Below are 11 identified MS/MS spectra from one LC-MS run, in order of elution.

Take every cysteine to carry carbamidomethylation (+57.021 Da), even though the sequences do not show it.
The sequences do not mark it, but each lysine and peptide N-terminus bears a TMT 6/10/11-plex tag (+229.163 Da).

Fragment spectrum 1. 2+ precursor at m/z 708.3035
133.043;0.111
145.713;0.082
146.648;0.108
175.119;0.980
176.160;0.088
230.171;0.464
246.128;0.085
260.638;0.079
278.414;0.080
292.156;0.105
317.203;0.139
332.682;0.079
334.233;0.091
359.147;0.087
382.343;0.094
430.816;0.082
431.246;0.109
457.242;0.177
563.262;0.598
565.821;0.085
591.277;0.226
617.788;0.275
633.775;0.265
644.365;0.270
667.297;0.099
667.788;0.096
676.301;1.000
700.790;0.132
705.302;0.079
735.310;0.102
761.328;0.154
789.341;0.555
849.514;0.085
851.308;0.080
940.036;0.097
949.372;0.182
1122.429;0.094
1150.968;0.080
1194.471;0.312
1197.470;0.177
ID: SNCM[Oxidation]DCLDR
Probability correct: 98%
Other contenders: none close
Mods: oxidation on M4
Elemental formula: C50[13C]4H91N16[15N]O21S3
Calculated mass: 1414.5842 Da
Precursor mass error: +5.8 ppm
Intensity explained: 56%
Observed mass: 1414.592 Da
Fragment ions:
175.12 y(1) +R
563.26 y(4) +CLD
317.20 b(1) +S
431.25 b(2) +N
591.28 b(3) +C
761.33 y(6)-CH4SO
789.34 b(5)-CH4SO
949.37 b(6)-CH4SO
676.30 precursor-CH4SO++
133.04 immonium C(cam)
230.17 intact tag

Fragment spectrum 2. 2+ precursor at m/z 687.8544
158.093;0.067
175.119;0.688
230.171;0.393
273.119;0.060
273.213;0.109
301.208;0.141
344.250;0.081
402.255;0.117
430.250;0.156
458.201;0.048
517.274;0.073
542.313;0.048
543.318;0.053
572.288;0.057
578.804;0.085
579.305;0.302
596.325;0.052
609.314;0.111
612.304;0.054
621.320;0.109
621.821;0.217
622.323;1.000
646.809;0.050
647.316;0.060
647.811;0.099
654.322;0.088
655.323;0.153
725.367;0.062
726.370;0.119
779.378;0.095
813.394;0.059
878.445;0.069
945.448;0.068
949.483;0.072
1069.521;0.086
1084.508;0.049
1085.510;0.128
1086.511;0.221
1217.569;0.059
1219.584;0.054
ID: AEGYEVAHGGR
Probability correct: 99%
Other contenders: none close
Mods: only the fixed ones
Elemental formula: C56[13C]4H92N17[15N]O19
Calculated mass: 1373.6891 Da
Precursor mass error: +3.8 ppm
Intensity explained: 44%
Observed mass: 1373.694 Da
Fragment ions:
175.12 y(1) +R
596.33 y(6)
725.37 y(7) +E
945.45 y(9) +GY
301.21 b(1) +A
430.25 b(2) +E
779.38 b(5) +GYE
878.45 b(6) +V
949.48 b(7) +A
572.29 b(9)++ +HG
158.09 y(1)-NH3
579.31 y(6)-NH3
273.21 a(1)
402.26 a(2)
230.17 intact tag

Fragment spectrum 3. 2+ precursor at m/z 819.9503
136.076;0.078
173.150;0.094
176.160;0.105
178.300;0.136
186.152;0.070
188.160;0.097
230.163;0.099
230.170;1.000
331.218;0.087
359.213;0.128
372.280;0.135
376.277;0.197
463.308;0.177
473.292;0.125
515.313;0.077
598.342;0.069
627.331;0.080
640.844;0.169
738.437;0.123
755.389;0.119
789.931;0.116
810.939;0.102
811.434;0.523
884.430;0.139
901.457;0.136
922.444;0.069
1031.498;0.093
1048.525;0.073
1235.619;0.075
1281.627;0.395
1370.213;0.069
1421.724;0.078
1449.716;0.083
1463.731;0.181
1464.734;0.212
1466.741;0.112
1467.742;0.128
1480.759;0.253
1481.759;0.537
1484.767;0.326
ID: EREQEFQSK
Probability correct: 99%
Other contenders: none close
Mods: only the fixed ones
Elemental formula: C65[13C]8H117N17[15N]2O23
Calculated mass: 1637.8779 Da
Precursor mass error: +5.0 ppm
Intensity explained: 47%
Observed mass: 1637.886 Da
Fragment ions:
376.28 y(1) +K
463.31 y(2) +S
738.44 y(4) +FQ
640.84 y(8)++
359.21 b(1) +E
515.31 b(2) +R
901.46 b(5) +EQE
1048.53 b(6) +F
627.33 b(3)-NH3
755.39 b(4)-NH3
884.43 b(5)-NH3
1031.50 b(6)-NH3
331.22 a(1)
810.94 precursor-H2O++
811.43 precursor-NH3++
230.17 intact tag

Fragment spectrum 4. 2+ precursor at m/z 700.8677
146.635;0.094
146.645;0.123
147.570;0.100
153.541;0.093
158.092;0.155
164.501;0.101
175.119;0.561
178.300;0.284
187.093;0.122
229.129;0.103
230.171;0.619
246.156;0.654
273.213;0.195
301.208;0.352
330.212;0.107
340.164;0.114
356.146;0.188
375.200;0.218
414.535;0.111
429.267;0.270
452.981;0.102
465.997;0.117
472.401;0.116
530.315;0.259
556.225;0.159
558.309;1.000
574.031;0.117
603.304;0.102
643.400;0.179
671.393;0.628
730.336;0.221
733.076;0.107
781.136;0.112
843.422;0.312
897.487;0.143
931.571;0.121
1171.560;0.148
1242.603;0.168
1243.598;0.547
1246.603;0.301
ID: AQELPEEEAR
Probability correct: 99%
Other contenders: none close
Mods: only the fixed ones
Elemental formula: C56[13C]4H98N15[15N]O22
Calculated mass: 1399.7146 Da
Precursor mass error: +4.4 ppm
Intensity explained: 65%
Observed mass: 1399.721 Da
Fragment ions:
175.12 y(1) +R
246.16 y(2) +A
375.20 y(3) +E
730.34 y(6) +PEE
843.42 y(7) +L
301.21 b(1) +A
429.27 b(2) +Q
558.31 b(3) +E
671.39 b(4) +L
897.49 b(6) +PE
158.09 y(1)-NH3
229.13 y(2)-NH3
273.21 a(1)
530.32 a(3)
643.40 a(4)
356.15 internal PEE
556.23 internal PEEEA
230.17 intact tag

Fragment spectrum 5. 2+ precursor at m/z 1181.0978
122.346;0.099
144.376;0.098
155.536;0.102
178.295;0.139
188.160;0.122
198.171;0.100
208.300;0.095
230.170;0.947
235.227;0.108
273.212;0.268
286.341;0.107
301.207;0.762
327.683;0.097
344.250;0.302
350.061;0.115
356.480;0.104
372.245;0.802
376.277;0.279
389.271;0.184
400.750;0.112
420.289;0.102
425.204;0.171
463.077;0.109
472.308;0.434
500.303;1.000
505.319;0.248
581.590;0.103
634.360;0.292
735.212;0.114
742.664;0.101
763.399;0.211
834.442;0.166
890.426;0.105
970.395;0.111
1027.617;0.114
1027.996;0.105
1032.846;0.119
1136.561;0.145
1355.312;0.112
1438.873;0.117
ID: AAQPPTETAESSQAEEEK
Probability correct: 99%
Other contenders: none close
Mods: only the fixed ones
Elemental formula: C93[13C]8H163N23[15N]2O39
Calculated mass: 2360.1749 Da
Precursor mass error: +2.6 ppm
Intensity explained: 68%
Observed mass: 2360.181 Da
Fragment ions:
376.28 y(1) +K
505.32 y(2) +E
634.36 y(3) +E
763.40 y(4) +E
834.44 y(5) +A
1136.56 y(8) +SSQ
301.21 b(1) +A
372.25 b(2) +A
500.30 b(3) +Q
273.21 a(1)
344.25 a(2)
472.31 a(3)
425.20 internal PPTE
230.17 intact tag

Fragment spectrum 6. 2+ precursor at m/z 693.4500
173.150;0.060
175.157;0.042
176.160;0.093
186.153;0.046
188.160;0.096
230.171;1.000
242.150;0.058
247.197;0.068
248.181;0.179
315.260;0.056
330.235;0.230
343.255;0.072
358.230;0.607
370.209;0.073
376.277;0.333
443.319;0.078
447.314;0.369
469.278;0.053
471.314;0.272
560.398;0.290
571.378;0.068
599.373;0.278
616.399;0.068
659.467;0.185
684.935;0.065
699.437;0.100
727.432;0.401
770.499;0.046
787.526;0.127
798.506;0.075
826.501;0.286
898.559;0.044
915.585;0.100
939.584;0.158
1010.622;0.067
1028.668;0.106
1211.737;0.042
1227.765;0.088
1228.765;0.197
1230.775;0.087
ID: QLQQVIAK
Probability correct: 99%
Other contenders: none close
Mods: only the fixed ones
Elemental formula: C57[13C]8H114N14[15N]2O16
Calculated mass: 1384.8808 Da
Precursor mass error: +3.4 ppm
Intensity explained: 82%
Observed mass: 1384.885 Da
Fragment ions:
376.28 y(1) +K
447.31 y(2) +A
560.40 y(3) +I
659.47 y(4) +V
330.24 y(4)++
787.53 y(5) +Q
915.59 y(6) +Q
1028.67 y(7) +L
358.23 b(1) +Q
471.31 b(2) +L
599.37 b(3) +Q
727.43 b(4) +Q
826.50 b(5) +V
939.58 b(6) +I
1010.62 b(7) +A
770.50 y(5)-NH3
898.56 y(6)-NH3
443.32 a(2)
571.38 a(3)
699.44 a(4)
798.51 a(5)
684.94 precursor-NH3++
242.15 internal LQ
370.21 internal LQQ
469.28 internal LQQV
230.17 intact tag

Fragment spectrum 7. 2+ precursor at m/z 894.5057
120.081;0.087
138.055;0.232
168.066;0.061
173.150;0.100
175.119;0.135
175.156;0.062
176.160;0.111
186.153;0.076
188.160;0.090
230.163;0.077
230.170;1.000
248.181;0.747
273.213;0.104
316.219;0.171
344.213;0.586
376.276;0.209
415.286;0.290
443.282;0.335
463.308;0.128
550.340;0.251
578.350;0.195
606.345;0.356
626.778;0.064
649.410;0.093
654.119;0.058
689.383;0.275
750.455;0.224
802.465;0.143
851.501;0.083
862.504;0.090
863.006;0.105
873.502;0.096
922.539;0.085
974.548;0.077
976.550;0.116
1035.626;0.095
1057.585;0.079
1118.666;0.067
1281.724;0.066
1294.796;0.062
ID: NVYM[Oxidation]LATTVSSK
Probability correct: 99%
Other contenders: none close
Mods: oxidation on M4
Elemental formula: C73[13C]8H136N16[15N]2O24S
Calculated mass: 1786.9905 Da
Precursor mass error: +3.6 ppm
Intensity explained: 69%
Observed mass: 1786.997 Da
Fragment ions:
376.28 y(1) +K
463.31 y(2) +S
550.34 y(3) +S
649.41 y(4) +V
750.46 y(5) +T
851.50 y(6) +T
922.54 y(7) +A
1035.63 y(8) +L
344.21 b(1) +N
443.28 b(2) +V
606.35 b(3) +Y
1118.67 y(9)-CH4SO
1281.72 y(10)-CH4SO
689.38 b(4)-CH4SO
802.47 b(5)-CH4SO
873.50 b(6)-CH4SO
974.55 b(7)-CH4SO
316.22 a(1)
415.29 a(2)
578.35 a(3)
862.50 precursor-CH4SO++
230.17 intact tag
863.01 precursor-CH4SO++ 13C

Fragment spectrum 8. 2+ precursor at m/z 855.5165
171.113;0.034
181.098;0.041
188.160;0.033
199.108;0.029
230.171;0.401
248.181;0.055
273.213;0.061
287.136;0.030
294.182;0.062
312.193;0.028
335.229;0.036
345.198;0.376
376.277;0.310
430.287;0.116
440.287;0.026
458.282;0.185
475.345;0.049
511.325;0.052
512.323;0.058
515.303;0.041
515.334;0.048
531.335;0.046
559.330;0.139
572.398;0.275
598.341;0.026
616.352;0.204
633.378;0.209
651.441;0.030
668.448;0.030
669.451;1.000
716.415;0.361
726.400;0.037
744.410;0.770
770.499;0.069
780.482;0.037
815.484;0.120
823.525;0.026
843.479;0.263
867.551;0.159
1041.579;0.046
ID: DLTGQVPTPPVK
Probability correct: 99%
Other contenders: none close
Mods: only the fixed ones
Elemental formula: C72[13C]8H134N16[15N]2O22
Calculated mass: 1709.0129 Da
Precursor mass error: +3.2 ppm
Intensity explained: 87%
Observed mass: 1709.018 Da
Fragment ions:
376.28 y(1) +K
475.35 y(2) +V
572.40 y(3) +P
669.45 y(4) +P
770.50 y(5) +T
867.55 y(6) +P
345.20 b(1) +D
458.28 b(2) +L
559.33 b(3) +T
616.35 b(4) +G
744.41 b(5) +Q
843.48 b(6) +V
1041.58 b(8) +PT
651.44 y(4)-H2O
598.34 b(4)-H2O
726.40 b(5)-H2O
430.29 a(2)
531.34 a(3)
716.42 a(5)
815.48 a(6)
171.11 internal PT-CO
181.10 internal PT-H2O
199.11 internal PT
287.14 internal TGQ
294.18 internal PPV
230.17 intact tag

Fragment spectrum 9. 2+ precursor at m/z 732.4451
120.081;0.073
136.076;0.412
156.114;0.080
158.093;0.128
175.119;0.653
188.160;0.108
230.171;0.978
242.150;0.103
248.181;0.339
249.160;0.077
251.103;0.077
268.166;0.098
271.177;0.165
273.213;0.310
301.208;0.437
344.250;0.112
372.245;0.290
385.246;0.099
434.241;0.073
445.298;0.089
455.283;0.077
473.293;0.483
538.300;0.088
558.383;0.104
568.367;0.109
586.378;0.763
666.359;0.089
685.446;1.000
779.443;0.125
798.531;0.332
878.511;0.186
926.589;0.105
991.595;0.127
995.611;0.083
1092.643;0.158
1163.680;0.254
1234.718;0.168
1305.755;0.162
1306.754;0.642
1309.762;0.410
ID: AATIVIQSYLR
Probability correct: 99%
Other contenders: none close
Mods: only the fixed ones
Elemental formula: C64[13C]4H115N16[15N]O18
Calculated mass: 1462.8711 Da
Precursor mass error: +3.1 ppm
Intensity explained: 79%
Observed mass: 1462.876 Da
Fragment ions:
175.12 y(1) +R
538.30 y(4) +SYL
666.36 y(5) +Q
779.44 y(6) +I
878.51 y(7) +V
991.60 y(8) +I
1092.64 y(9) +T
1163.68 y(10) +A
301.21 b(1) +A
372.25 b(2) +A
473.29 b(3) +T
586.38 b(4) +I
685.45 b(5) +V
798.53 b(6) +I
926.59 b(7) +Q
158.09 y(1)-NH3
271.18 y(2)-NH3
434.24 y(3)-NH3
455.28 b(3)-H2O
568.37 b(4)-H2O
995.61 b(8)-H2O
273.21 a(1)
344.25 a(2)
445.30 a(3)
558.38 a(4)
242.15 internal IQ
251.10 internal SY
385.25 internal ATIV
136.08 immonium Y
230.17 intact tag

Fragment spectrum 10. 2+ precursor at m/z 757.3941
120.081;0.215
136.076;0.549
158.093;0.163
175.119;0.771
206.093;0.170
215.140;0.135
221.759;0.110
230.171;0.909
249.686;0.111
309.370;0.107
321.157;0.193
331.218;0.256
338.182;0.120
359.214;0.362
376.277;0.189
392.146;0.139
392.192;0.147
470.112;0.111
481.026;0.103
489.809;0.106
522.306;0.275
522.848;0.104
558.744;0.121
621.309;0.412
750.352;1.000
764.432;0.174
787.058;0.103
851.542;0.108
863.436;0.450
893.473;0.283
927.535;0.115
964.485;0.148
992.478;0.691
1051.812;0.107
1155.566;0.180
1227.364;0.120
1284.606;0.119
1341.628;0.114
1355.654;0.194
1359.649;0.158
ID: EFDEIELAYR
Probability correct: 99%
Other contenders: none close
Mods: only the fixed ones
Elemental formula: C66[13C]4H105N14[15N]O22
Calculated mass: 1512.7663 Da
Precursor mass error: +4.8 ppm
Intensity explained: 75%
Observed mass: 1512.774 Da
Fragment ions:
175.12 y(1) +R
338.18 y(2) +Y
522.31 y(4) +LA
764.43 y(6) +IE
893.47 y(7) +E
1155.57 y(9) +FD
359.21 b(1) +E
621.31 b(3) +FD
750.35 b(4) +E
863.44 b(5) +I
992.48 b(6) +E
158.09 y(1)-NH3
321.16 y(2)-NH3
392.19 y(3)-NH3
331.22 a(1)
964.49 a(6)
392.15 internal FDE
120.08 immonium F
136.08 immonium Y
230.17 intact tag

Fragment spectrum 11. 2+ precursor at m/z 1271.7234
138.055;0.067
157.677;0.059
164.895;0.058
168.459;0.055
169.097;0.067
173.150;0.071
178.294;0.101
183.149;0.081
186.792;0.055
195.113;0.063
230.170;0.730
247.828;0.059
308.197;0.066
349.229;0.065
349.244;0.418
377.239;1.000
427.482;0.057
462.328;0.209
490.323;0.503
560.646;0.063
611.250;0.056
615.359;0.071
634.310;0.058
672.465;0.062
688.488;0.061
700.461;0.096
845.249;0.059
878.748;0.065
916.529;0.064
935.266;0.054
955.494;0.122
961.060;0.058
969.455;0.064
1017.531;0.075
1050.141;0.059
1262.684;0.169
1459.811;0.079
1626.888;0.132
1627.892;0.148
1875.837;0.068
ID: FIPLSEPAPVPPIPNEQQLAR
Probability correct: 90%
Other contenders: none close
Mods: only the fixed ones
Elemental formula: C115[13C]4H189N28[15N]O32
Calculated mass: 2541.4158 Da
Precursor mass error: +6.5 ppm
Intensity explained: 72%
Observed mass: 2541.432 Da
Fragment ions:
615.36 y(5)
955.49 y(8) +PNE
1262.68 y(11) +PPI
1626.89 y(15)
377.24 b(1) +F
490.32 b(2) +I
700.46 b(4) +PL
916.53 b(6) +SE
349.24 a(1)
462.33 a(2)
672.47 a(4)
169.10 internal PA
195.11 internal PP
308.20 internal PPI
230.17 intact tag
1627.89 y(15) 13C

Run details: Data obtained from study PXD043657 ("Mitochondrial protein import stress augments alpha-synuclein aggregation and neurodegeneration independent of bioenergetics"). The biological material was derived from Mus musculus. The sample: material: spinal cord, Triton X-100 insoluble fraction; extract: 0.5% Triton X-100 insoluble fraction. Protease used: trypsin. Which instrument? Orbitrap Fusion Lumos.